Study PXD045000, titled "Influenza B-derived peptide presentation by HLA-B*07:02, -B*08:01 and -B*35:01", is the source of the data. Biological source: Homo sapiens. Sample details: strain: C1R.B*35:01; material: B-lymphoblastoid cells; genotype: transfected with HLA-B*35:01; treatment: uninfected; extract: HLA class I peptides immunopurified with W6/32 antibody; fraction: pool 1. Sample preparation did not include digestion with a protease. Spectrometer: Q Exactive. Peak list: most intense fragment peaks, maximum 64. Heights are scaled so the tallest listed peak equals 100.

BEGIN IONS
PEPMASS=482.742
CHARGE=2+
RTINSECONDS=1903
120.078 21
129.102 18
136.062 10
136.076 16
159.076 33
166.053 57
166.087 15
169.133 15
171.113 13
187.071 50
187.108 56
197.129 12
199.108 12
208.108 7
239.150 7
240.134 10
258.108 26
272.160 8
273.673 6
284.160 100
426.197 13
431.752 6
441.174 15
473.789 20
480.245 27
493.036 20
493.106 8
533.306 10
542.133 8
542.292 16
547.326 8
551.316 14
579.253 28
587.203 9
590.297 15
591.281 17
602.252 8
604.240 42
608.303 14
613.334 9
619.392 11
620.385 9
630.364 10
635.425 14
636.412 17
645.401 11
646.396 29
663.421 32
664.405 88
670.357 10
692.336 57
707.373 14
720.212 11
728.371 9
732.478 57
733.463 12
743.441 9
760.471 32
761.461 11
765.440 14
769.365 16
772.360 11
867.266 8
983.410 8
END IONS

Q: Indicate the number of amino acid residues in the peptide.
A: Number of residues: 9.

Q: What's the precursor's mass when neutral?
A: 963.469 Da, calculated as (m/z − 1.00728) × 2.

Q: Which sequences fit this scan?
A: DAAVQKDAF
Chance of being right: 0.99

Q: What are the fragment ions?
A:
ion	m/z
b2+	187.071
a2+	159.076
y4+	480.245
b3+	258.108
F immonium	120.078
y5-NH3+	591.281
y5-H2O+	590.297
y1+	166.087
y5+	608.303
y6+	707.373
b6+	613.334

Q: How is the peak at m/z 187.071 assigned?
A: What appears at m/z 187.071 is b2+, namely the first 2 residues (DA), charge 1+.

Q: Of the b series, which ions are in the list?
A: b2, b3 and b6.

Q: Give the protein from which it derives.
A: Unconventional myosin-IXa (MYO9A, B2RTY4), residues 1064 to 1072.

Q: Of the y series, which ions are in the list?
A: y1, y4, y5 and y6.